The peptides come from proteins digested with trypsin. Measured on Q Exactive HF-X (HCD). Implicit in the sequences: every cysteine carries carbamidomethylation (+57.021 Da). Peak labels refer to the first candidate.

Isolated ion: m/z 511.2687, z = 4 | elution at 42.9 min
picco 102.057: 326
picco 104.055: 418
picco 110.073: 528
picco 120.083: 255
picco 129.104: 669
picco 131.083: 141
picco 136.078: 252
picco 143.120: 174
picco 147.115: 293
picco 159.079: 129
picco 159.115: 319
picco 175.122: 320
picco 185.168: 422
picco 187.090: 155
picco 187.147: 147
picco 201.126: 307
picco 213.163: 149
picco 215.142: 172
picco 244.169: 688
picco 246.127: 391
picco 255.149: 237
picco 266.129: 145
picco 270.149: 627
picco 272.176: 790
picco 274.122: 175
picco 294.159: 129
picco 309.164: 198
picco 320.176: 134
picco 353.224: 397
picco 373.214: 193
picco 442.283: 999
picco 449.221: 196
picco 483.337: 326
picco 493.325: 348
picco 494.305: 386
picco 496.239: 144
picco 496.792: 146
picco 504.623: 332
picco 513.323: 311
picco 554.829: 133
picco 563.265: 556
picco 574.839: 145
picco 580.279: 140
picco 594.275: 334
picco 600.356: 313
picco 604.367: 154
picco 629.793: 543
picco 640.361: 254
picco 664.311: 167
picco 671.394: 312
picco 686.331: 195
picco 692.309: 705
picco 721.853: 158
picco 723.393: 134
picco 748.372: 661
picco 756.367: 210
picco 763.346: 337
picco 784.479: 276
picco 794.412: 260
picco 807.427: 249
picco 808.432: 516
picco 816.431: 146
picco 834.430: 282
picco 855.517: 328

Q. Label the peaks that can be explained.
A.
175.122: y1
272.176: y2
442.283: y4
513.323: y5
600.356: y6
671.394: y7
784.479: y8
855.517: y9
496.792: y10^2+
574.839: y12^2+
640.361: y13^2+
320.176: b2
449.221: b3
563.265: b4
692.309: b5
763.346: b6
594.275: b10^2+
629.793: b11^2+
686.331: b12^2+
721.853: b13^2+
255.149: y2-NH3
756.367: b14-H2O^2+
664.311: a5
131.083: int. AS-CO
159.079: int. AS
266.129: int. GHA
294.159: int. VGH
102.057: Imm-E
104.055: Imm-M
110.073: Imm-H
136.078: Imm-Y

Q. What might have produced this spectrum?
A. RYENEAMVGHAIASAGIPR
Posterior probability: 99%
Next best: -

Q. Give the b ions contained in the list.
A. b2, b3, b4, b5, b6, b10, b11, b12 and b13.

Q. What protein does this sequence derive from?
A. Aldo/keto reductase (ytbE, A0A1D2LK16, Brochothrix thermosphacta), residues 49 to 67.